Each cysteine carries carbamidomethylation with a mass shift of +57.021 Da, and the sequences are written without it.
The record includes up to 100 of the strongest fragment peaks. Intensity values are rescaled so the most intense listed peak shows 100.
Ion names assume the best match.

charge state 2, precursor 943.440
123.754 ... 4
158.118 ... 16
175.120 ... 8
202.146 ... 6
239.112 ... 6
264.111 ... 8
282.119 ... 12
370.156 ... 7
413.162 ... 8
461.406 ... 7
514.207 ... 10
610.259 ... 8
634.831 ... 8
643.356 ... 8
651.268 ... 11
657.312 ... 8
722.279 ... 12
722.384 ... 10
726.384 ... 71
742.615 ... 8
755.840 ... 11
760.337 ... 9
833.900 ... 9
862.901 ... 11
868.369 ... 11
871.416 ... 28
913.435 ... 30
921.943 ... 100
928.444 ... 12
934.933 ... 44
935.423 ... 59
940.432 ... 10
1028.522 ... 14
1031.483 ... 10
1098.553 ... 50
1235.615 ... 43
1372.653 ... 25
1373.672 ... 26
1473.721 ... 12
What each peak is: 175.120: y1 +R; 726.384: y6; 928.444: y8 +SD; 1098.553: y10 +AV; 1235.615: y11 +H; 1372.653: y12 +H; 1473.721: y13 +T; 871.416: y15++ +HM; 282.119: b2 +[+43.0058]-TH; 413.162: b3 +M; 514.207: b4 +T; 651.268: b5 +H; 862.901: y15-NH3++; 264.111: b2-H2O; 940.432: b8-H2O; 934.933: precursor-NH3++; 239.112: TH internal; 370.156: HMT internal
Plausible peptides:
  [+43.0058]-THMTHHAVSDHEATLR: 99%
Molecular formula: C77H120N28O26S | Calculated monoisotopic mass: 1884.8649 Da | Matched intensity: 50% | Stretches of unproven order: A7-V8, S9-D10, H11-L15

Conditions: Sample organism: Homo sapiens. Recorded for this sample: run type: fraction series; strain: HEK293; material: cells; dose: 250 µg peptide; fraction: 05. MS2 fragmentation method: HCD.